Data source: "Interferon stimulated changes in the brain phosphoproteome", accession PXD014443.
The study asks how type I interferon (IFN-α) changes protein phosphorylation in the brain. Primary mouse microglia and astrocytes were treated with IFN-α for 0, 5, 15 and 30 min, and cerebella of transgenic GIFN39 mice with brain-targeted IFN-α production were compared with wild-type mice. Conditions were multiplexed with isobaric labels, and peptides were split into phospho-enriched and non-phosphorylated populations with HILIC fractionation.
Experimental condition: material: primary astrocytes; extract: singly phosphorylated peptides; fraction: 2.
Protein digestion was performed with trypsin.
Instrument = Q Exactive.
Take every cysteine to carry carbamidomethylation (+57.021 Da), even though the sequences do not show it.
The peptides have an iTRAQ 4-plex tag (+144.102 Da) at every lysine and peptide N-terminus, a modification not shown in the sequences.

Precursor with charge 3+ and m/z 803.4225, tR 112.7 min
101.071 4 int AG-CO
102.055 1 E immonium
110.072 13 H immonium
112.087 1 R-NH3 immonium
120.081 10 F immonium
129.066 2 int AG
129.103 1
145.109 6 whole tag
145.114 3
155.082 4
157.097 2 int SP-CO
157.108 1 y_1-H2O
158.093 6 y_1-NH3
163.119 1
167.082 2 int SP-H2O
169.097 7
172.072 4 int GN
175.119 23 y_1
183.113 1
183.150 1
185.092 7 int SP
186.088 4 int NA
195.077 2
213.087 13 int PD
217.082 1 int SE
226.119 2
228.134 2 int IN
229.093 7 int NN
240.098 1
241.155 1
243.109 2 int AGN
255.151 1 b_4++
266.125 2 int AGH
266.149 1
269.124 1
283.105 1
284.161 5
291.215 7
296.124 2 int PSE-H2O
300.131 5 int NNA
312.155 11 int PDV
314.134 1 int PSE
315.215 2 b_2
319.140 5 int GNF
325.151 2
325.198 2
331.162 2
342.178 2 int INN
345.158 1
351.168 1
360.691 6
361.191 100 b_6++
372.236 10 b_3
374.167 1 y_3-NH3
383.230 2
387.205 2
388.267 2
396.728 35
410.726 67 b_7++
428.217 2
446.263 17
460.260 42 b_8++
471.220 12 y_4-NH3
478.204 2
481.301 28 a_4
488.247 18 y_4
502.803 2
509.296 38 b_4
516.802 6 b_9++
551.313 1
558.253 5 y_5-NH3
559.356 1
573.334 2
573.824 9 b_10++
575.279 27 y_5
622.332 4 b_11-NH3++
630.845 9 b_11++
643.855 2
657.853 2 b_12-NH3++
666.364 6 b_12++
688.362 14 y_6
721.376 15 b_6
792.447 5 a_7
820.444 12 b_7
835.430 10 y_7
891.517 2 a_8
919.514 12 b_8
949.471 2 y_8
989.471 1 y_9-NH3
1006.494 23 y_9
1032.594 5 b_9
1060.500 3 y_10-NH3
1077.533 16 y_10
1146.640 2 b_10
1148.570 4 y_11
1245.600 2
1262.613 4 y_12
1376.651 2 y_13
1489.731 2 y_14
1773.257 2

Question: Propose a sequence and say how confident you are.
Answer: VAGHPDVVINNAAGNFISPSER (confident, 99%)

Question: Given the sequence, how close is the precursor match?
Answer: From the calculated m/z, 803.4195, an error of +3.8 ppm follows.